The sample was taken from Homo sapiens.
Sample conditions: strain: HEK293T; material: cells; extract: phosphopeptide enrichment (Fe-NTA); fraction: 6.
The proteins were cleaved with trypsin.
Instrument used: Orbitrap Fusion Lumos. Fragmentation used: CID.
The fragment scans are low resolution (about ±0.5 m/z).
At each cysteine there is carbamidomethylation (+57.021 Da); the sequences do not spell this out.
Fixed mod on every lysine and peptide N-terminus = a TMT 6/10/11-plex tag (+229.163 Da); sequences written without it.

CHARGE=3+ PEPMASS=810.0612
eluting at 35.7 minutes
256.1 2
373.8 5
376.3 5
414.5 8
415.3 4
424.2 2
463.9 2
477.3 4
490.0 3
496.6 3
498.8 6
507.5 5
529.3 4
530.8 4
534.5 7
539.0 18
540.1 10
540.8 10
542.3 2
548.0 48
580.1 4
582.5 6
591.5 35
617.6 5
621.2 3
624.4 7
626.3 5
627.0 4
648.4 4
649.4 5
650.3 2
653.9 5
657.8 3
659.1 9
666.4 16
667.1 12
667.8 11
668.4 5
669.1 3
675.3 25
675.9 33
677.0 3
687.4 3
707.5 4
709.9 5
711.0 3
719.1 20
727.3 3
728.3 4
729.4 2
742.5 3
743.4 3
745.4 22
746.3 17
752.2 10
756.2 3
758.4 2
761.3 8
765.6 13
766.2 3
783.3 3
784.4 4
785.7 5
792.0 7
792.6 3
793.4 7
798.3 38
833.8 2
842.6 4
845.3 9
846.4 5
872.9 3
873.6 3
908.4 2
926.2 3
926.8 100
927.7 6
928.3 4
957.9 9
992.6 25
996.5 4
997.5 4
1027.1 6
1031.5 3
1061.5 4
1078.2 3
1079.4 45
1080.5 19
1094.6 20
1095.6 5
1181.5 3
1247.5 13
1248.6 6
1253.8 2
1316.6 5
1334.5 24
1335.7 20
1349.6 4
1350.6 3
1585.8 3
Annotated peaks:
376.3 → y1
477.3 → y2
534.5 → y3
648.4 → y4
745.4 → y5
1094.6 → y8
548.0 → y8++
1181.5 → y9
591.5 → y9++
1349.6 → y11
675.3 → y11++
719.1 → y12++
529.3 → b3
687.4 → b5
845.3 → b7
992.6 → b8
1079.4 → b9
1247.5 → b11
624.4 → b11++
1334.5 → b12
667.8 → b12++
752.2 → b14++
908.4 → y6-H2O
996.5 → y8-H3PO4
498.8 → y8-H3PO4++
542.3 → y9-H3PO4++
666.4 → y11-H2O++
1061.5 → b9-H2O
659.1 → b12-H2O++
1585.8 → b15-H3PO4
793.4 → b15-H3PO4++
846.4 → b7 M+1
1080.5 → b9 M+1
1095.6 → y8 M+1
1248.6 → b11 M+1
1335.7 → b12 M+1
1350.6 → y11 M+1
Possible sequences:
1) SPDASSAFSPASPAT[+79.9663]PNGTK [99%]
PTMs: phosphorylation on T15
Chemical formula: C96[13C]8H165N24[15N]2O38P
Precursor mass error: -4.4 ppm
Bond coverage: 13 of 19
Taxon: Homo sapiens
Neutral mass: 2427.162 Da